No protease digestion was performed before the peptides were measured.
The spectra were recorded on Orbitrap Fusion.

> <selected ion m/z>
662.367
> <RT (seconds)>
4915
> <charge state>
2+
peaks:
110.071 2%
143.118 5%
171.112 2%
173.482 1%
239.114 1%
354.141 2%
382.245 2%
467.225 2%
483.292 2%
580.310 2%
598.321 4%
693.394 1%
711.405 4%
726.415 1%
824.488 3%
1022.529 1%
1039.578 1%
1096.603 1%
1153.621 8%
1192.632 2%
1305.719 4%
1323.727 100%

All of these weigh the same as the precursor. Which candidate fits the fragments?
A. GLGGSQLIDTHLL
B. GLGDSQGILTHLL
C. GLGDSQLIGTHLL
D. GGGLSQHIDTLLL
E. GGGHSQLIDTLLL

A = GLGGSQLIDTHLL.

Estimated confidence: 99%
Labelled peaks:
| m/z | ion |
|---|---|
| 382.245 | y3 |
| 483.292 | y4 |
| 598.321 | y5 |
| 711.405 | y6 |
| 824.488 | y7 |
| 1039.578 | y9 |
| 1096.603 | y10 |
| 1153.621 | y11 |
| 171.112 | b2 |
| 726.415 | b8 |
| 1192.632 | b12 |
| 580.310 | y5-H2O |
| 693.394 | y6-H2O |
| 143.118 | a2 |
| 1323.727 | prec |
| 354.141 | internal DTH |
| 467.225 | internal IDTH |
| 110.071 | Imm-H |